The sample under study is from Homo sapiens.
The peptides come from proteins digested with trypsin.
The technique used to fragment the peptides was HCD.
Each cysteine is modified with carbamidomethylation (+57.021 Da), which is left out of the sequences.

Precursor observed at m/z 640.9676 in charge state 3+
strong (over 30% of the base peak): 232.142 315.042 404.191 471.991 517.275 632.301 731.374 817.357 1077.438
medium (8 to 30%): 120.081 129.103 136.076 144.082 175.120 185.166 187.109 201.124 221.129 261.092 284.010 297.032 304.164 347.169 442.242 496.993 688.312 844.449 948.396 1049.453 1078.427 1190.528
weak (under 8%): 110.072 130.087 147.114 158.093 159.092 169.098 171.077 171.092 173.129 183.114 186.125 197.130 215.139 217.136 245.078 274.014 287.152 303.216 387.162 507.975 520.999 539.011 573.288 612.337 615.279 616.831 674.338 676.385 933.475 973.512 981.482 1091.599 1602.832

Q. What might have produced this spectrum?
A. GRLDMDEMELVDLGDGR 99%

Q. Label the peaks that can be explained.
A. 232.142 y2 | 632.301 y6 | 517.275 y5 | 404.191 y4 | 1077.438 b9 | 817.357 b7 | 731.374 y7 | 688.312 b6 | 175.120 y1 | 948.396 b8 | 442.242 b4 | 1190.528 b10 | 261.092 int EM | 844.449 y8 | 347.169 y3 | 245.078 int DE | 615.279 y6-NH3 | 158.093 y1-NH3 | 387.162 y4-NH3 | 973.512 y9 | 573.288 b5

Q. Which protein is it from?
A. Spermatogenesis-associated protein 13 (SPATA13, Q96N96), residues 500 to 516.